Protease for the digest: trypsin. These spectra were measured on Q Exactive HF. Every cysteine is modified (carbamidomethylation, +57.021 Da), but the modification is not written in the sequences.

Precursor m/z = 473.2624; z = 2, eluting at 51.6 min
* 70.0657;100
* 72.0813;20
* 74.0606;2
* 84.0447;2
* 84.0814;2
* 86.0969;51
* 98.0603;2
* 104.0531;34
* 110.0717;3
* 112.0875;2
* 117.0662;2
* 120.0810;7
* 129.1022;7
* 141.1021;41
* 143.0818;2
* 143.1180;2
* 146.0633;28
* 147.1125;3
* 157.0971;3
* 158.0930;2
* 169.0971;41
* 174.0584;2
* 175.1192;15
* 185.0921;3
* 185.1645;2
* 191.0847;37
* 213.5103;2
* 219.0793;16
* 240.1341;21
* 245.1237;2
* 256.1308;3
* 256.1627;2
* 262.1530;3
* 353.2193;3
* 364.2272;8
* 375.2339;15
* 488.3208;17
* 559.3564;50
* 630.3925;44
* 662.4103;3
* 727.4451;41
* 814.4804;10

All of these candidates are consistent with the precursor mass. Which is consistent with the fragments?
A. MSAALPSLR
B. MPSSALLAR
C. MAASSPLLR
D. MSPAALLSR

Choice D (MSPAALLSR). b and y ions that find a matching peak: 6 for A, 3 for B, 2 for C and 10 for D.

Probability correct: 0.99
Ion assignments:
immonium P: 70.0657
immonium L/I: 86.0969
y5: 559.3564
y6: 630.3925
int. PA-28: 141.1021
int. PA: 169.0971
y7: 727.4451
a2: 191.0847
immonium M: 104.0531
int. PAA: 240.1341
y4: 488.3208
b2: 219.0793
y3: 375.2339
y1: 175.1192
y8: 814.4804
y7(2+): 364.2272
int. PAAL: 353.2193
int. SP-28: 157.0971
y2: 262.1530
int. SP: 185.0921
int. SPA: 256.1308
immonium R-17: 112.0875
int. AA: 143.0818
y2-17: 245.1237
y1-17: 158.0930